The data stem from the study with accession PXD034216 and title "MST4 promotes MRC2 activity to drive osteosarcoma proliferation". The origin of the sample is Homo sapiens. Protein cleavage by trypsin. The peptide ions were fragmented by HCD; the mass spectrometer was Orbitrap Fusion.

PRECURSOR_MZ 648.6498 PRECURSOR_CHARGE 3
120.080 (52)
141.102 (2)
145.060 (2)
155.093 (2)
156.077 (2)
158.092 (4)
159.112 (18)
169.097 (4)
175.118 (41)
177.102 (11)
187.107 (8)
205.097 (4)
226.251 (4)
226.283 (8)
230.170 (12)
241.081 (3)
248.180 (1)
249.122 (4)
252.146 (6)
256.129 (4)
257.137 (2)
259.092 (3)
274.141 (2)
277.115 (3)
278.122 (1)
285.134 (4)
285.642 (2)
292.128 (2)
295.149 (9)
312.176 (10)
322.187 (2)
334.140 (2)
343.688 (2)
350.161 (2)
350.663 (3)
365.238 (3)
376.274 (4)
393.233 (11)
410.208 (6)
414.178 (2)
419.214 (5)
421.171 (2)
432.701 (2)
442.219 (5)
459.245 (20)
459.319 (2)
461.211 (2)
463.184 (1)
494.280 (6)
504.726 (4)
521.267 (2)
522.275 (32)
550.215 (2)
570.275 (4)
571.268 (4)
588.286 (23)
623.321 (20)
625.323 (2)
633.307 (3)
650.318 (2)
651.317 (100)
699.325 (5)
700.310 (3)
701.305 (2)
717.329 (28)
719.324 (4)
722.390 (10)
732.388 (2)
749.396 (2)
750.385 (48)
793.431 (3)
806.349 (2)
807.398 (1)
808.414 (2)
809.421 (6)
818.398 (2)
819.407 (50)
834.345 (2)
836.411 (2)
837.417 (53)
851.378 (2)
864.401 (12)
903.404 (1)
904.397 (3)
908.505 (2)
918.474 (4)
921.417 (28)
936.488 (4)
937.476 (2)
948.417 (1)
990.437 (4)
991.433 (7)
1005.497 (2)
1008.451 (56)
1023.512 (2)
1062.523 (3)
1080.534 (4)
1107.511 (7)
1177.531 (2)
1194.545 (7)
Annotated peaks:
b3	651.32
y8	1008.45
b5	837.42
immonium F	120.08
b5-H2O	819.41
b4	750.39
y1	175.12
b2	522.28
y7	921.42
y5	717.33
y4	588.29
a3	623.32
y3	459.25
int. VS-CO	159.11
cleaved tag	230.17
y6	864.40
b1	393.23
int. GF-CO	177.10
a4	722.39
y2	312.18
y2-NH3	295.15
int. VS	187.11
y9	1107.51
y10	1194.55
y8-NH3	991.43
a5	809.42
a2	494.28
y5-H2O	699.33
y3-NH3	442.22
y1-NH3	158.09
int. GF	205.10
b8	1080.53
int. VS-H2O	169.10
y4-H2O	570.28
b6-H2O	918.47
y8-H2O	990.44
int. FH	285.13
y8(2+)	504.73
b6	936.49
int. FE-CO	249.12
int. SVS-H2O	256.13
a1	365.24
int. FE	277.12
int. EE	259.09
b8-H2O	1062.52
int. EE-H2O	241.08
y5-NH3	700.31
b3-H2O	633.31
y7-NH3	904.40
int. SGF	292.13
y6(2+)	432.70
y7(2+)	461.21
b7	1023.51
y5-H2O(2+)	350.16
int. SG	145.06
int. FH-CO	257.14
int. SVS	274.14
b7-H2O	1005.50
int. EFH	414.18
int. GFE	334.14
int. SGFE	421.17
y4-H2O(2+)	285.64
y10-NH3	1177.53
int. GFEE	463.18
y7-H2O	903.40
Candidates:
- [TMT6plex]-YEEVSVSGFEEFHR (confidence 99%)
Elemental formula: C85[13C]4H127N20[15N]O28
Matched intensity: 90%
Cleavages seen: 13 of 13
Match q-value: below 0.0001
Protein: Thioredoxin domain-containing protein 17 (TXNDC17, Q9BRA2)
Residues the ladder does not order: none